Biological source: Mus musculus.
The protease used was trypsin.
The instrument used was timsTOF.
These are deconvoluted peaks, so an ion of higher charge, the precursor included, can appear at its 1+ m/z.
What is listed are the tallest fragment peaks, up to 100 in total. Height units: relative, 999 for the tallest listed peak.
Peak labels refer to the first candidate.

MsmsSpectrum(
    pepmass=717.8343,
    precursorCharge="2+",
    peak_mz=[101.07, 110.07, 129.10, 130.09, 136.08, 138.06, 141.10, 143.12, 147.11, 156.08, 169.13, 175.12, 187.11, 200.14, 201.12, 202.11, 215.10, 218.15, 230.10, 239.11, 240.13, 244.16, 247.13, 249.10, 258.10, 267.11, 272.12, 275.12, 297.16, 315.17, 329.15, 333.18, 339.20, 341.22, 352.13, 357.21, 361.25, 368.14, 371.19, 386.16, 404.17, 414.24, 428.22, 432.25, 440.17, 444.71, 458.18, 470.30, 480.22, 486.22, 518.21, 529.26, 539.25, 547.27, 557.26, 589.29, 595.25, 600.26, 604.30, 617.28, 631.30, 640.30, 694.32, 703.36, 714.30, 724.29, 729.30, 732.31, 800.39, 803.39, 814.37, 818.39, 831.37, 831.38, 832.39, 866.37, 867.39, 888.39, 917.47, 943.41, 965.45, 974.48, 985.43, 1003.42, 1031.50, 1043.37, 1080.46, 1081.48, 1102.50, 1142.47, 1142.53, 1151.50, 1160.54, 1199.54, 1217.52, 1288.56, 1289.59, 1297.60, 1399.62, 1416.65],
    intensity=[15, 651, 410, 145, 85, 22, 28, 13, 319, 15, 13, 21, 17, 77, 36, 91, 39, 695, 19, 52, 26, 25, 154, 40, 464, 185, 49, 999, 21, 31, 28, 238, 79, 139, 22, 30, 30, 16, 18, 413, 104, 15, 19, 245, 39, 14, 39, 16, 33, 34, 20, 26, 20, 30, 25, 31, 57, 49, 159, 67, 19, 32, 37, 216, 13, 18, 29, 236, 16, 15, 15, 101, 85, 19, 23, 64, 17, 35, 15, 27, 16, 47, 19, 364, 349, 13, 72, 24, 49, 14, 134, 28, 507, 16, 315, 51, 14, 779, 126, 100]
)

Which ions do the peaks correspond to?
b2 = 275.12, y13 = 1297.60, y2 = 218.15, immonium H = 110.07, y12 = 1160.54, b3-H2O = 386.16, y1-H2O = 129.10, b10 = 1003.42, y11 = 1031.50, y1 = 147.11, b12 = 1217.52, y4 = 432.25, y3 = 333.18, b7 = 732.31, y7 = 703.36, internal HE = 267.11, y6 = 604.30, a2 = 247.13, y1-NH3 = 130.09, y12-H2O = 1142.53, b3 = 404.17, y8 = 818.39, b8 = 831.37, y2-H2O = 200.14, b6 = 617.28, internal HE-CO = 239.11, b13 = 1288.56, b12-H2O²⁺ = 600.26, internal GVD = 272.12, b11 = 1102.50, y10 = 974.48, internal HE-H2O = 249.10, internal VD = 215.10, y2-NH3 = 201.12, b9 = 888.39, y13-H2O²⁺ = 640.30, y3-H2O = 315.17, y5 = 547.27, internal GGVD = 329.15, y5-H2O = 529.26, b5 = 518.21, internal GVDV = 371.19, internal VD-CO = 187.11, y4-H2O = 414.24, b9²⁺ = 444.71, b7-H2O = 714.30

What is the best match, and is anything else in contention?
HHEGGVDVGDVDAK
P(correct): 0.99